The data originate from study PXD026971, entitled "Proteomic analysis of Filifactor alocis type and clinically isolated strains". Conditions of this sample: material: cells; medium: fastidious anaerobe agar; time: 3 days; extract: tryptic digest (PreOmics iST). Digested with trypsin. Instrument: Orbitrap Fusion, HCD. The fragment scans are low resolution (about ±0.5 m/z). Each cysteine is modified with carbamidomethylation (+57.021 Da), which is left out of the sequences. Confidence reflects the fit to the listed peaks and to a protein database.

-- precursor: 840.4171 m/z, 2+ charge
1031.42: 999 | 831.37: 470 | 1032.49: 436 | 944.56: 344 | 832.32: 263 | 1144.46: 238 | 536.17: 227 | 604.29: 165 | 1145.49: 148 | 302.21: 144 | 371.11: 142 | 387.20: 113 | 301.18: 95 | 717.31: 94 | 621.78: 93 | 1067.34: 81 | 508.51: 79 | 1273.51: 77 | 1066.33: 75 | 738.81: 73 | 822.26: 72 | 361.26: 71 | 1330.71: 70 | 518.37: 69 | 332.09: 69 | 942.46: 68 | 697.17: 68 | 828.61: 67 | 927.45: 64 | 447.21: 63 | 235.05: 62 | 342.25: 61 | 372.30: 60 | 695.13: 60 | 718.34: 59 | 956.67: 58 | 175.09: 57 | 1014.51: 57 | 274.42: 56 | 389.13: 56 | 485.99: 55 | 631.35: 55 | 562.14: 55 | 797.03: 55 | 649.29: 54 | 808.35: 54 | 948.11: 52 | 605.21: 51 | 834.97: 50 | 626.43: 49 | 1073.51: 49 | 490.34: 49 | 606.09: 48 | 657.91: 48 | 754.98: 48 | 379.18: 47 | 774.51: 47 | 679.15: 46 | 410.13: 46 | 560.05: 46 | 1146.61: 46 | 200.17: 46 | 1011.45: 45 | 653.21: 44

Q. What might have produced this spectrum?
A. FSDGEISININESVR (prob. 0.99)

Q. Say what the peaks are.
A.
175.09	y1+
235.05	b2+
332.09	b3-H2O+
361.26	y3+
379.18	a4+
389.13	b4-H2O+
490.34	y4+
536.17	b5+
604.29	y5+
605.21	y5+ M+1
631.35	b6-H2O+
649.29	b6+
717.31	y6+
927.45	y8-NH3+
944.56	y8+
1014.51	y9-NH3+
1031.42	y9+
1032.49	y9+ M+1
1144.46	y10+
1145.49	y10+ M+1
1273.51	y11+
1330.71	y12+

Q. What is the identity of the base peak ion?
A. The signal at m/z 1031.42 corresponds to y9+, namely the last 9 residues (SININESVR), charge 1+.

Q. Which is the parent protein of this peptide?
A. Ribose-phosphate pyrophosphokinase (prs, D6GSL8), residues 39 to 53.

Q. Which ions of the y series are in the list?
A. y1, y3, y4, y5, y6, y8, y9, y10, y11 and y12.